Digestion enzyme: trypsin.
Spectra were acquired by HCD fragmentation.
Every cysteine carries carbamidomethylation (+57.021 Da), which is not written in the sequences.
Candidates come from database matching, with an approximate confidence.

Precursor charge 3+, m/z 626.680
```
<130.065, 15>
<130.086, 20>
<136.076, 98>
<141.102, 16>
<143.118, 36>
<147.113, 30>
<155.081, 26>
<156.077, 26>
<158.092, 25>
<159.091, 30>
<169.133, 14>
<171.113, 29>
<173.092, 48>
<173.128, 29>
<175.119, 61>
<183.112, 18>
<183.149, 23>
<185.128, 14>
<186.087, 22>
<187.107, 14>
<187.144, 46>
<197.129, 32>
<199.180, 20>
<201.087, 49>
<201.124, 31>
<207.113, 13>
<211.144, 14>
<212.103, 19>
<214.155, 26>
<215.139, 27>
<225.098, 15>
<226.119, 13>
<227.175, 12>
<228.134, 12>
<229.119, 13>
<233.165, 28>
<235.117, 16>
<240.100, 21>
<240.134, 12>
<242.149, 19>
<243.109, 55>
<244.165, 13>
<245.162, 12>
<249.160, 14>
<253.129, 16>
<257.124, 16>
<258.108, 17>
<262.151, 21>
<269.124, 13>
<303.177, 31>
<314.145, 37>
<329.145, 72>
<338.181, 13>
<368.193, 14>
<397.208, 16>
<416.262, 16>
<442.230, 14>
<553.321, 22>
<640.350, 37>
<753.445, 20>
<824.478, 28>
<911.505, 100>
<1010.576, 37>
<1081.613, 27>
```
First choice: AEQLLGGQAVSALSHIAGR (confidence 99%)
Theoretical neutral mass: 1877.0119 Da | Explained intensity: 42% | Cleavages seen: 12 of 18 | Residues whose order the peaks leave open: A1-E2, L5-Q8, A12-L13, A17-G18
What each peak is: y1-NH3+ at 158.092, a2+ at 173.092, y1+ at 175.119, b2+ at 201.087, LGG internal at 228.134, IAG internal at 242.149, GGQ internal at 243.109, GQA internal at 257.124, y3+ at 303.177, GGQA internal at 314.145, b3+ at 329.145, LSH internal at 338.181, y4+ at 416.262, b4+ at 442.230, y5+ at 553.321, y6+ at 640.350, y8+ at 824.478, y9+ at 911.505, y10+ at 1010.576, y11+ at 1081.613